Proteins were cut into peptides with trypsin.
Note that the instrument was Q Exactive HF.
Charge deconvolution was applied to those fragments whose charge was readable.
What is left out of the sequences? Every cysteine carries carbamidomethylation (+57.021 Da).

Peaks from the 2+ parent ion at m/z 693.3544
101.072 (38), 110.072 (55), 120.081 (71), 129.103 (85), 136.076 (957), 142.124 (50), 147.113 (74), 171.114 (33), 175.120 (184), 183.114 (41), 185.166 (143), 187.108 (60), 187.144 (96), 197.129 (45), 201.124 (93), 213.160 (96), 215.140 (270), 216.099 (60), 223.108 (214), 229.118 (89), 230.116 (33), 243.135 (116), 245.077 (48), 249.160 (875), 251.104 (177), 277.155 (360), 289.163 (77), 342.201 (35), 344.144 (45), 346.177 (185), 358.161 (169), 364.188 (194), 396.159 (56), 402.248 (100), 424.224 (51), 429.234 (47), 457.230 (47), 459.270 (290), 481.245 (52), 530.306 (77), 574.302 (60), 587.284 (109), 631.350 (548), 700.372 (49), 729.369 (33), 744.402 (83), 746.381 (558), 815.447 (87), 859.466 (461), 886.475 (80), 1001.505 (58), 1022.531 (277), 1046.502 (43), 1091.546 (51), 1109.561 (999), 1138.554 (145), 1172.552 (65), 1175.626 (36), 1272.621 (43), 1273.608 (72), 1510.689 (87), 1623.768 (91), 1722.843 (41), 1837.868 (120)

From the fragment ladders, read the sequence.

Neutral precursor mass: 1384.694 Da, from m/z 693.3544 at charge 2+.

y ladder, starting at 19.018 for water plus a proton, read from the C-terminus:
y1 175.120: +156.102 = R
y2 289.163: +114.043 = N
y3 402.248: +113.085 = L/I
y4 530.306: +128.058 = Q
y5 631.350: +101.044 = T
y6 746.381: +115.031 = D
y7 859.466: +113.085 = L/I
y8 1022.531: +163.065 = Y
y9 1109.561: +87.030 = S
y10 1272.621: +163.060 = Y
From the last y ion up to MH+: 113.08 = L/I

Take a proton (1.007) as the start and read the b series from the N-terminus:
b2 277.155: +276.148 = a gap that could be L/I + Y
b3 364.188: +87.033 = S

With a calculated mass of 1384.699 Da, LYSYLDTQLNR is the matched peptide. Caveat: nothing in these steps tells L from I.

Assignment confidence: high
Fragment annotation: imm(Q) = 101.072 | imm(Y) = 136.076 | y1 = 175.120 | internal-LD-CO = 201.124 | internal-YS-CO = 223.108 | internal-LD = 229.118 | internal-TQ = 230.116 | a2 = 249.160 | internal-YS = 251.104 | b2 = 277.155 | y2 = 289.163 | b3-H2O = 346.177 | b3 = 364.188 | y3 = 402.248 | y4 = 530.306 | y5 = 631.350 | y6 = 746.381 | y7 = 859.466 | y8 = 1022.531 | y9-H2O = 1091.546 | y9 = 1109.561 | y10 = 1272.621